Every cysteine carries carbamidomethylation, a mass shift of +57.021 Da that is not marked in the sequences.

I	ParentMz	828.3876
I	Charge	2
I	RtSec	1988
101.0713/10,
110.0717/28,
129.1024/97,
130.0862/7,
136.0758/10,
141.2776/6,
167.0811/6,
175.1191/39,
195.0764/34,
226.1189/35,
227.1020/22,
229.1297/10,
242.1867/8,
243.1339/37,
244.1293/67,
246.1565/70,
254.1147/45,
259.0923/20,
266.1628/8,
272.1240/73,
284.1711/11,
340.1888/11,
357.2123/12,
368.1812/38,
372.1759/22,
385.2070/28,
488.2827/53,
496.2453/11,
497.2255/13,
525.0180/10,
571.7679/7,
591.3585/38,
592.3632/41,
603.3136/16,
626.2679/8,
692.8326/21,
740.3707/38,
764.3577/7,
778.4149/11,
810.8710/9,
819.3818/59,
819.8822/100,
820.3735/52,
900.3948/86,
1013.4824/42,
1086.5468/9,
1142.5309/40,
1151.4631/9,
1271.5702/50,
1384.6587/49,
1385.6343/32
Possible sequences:
- QE[Methyl]LEEICHDLEAR [fairly confident, 90%]
PTMs: methylation on E2 | Precursor mass error: -0.9 ppm | Cleavages seen: 11 of 12 | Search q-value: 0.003 | Protein match: Myosin-9 (MYH9, P35579) | Protein's organism: Homo sapiens | Neutral mass: 1654.761 Da | Order not fixed by the main ion series: L10-E11
Labelled peaks: 819.8822 (p-NH3²⁺), 900.3948 (y7), 272.1240 (b2), 246.1565 (y2), 244.1293 (a2), 819.3818 (p-H2O²⁺), 488.2827 (y4), 1271.5702 (y10), 1384.6587 (y11), 254.1147 (b2-H2O), 1013.4824 (y8), 1142.5309 (y9), 175.1191 (y1), 740.3707 (y6), 368.1812 (b3-NH3), 243.1339 (int LE), 110.0717 (immonium H), 385.2070 (b3), 372.1759 (int LEE), 692.8326 (y11²⁺), 259.0923 (int EE), 603.3136 (y5), 497.2255 (b4-NH3), 357.2123 (a3), 496.2453 (b4-H2O), 101.0713 (a1), 229.1297 (y2-NH3), 1151.4631 (b9-NH3), 626.2679 (b5-NH3), 571.7679 (y9²⁺), 764.3577 (y12²⁺)

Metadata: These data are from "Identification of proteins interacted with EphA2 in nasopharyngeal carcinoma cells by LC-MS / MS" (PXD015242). The specimen is from Homo sapiens. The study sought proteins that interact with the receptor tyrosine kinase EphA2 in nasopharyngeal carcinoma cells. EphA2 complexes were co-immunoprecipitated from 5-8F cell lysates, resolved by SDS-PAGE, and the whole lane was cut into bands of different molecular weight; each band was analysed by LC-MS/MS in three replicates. Experimental condition: strain: 5-8F nasopharyngeal carcinoma cell line; material: cell lysate; health: nasopharyngeal carcinoma; extract: anti-EphA2 co-immunoprecipitate, SDS-PAGE in-gel tryptic digest. The sample was digested using trypsin. Spectra were recorded on Q Exactive using HCD fragmentation.